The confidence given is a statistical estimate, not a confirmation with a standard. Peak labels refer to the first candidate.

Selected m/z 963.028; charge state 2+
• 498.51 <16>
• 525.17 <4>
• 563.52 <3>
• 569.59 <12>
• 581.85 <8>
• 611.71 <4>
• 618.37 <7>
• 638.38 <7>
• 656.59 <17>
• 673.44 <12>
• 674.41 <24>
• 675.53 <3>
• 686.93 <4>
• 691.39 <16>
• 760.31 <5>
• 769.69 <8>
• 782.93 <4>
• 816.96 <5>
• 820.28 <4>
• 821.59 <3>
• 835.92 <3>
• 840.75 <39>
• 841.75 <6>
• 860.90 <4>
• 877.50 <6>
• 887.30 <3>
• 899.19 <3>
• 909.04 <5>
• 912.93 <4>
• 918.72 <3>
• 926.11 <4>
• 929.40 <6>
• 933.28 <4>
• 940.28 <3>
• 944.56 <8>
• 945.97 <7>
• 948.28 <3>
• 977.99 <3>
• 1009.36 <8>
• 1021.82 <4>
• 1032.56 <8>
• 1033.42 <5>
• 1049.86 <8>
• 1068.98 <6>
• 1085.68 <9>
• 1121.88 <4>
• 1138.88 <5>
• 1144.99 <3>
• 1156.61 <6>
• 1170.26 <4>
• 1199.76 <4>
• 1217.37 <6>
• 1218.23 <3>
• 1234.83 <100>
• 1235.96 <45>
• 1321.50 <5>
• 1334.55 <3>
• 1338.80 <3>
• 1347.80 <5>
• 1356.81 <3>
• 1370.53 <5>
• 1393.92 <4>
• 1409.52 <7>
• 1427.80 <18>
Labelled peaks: -
Peptide matches: no peptide assigned
Observed mass: 1924.041 Da

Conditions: The sample originates from Arabidopsis thaliana. Sample details: strain: Columbia-0; genotype: wild type; time: 10 d growth, 5 min treatment; medium: modified Murashige and Skoog liquid medium with 1% sucrose; extract: soluble fraction, phosphopeptides enriched by TiO2; fraction: SCX fraction 6. Note that the instrument was LTQ Orbitrap. Expect fragment mass errors of up to 0.5 m/z.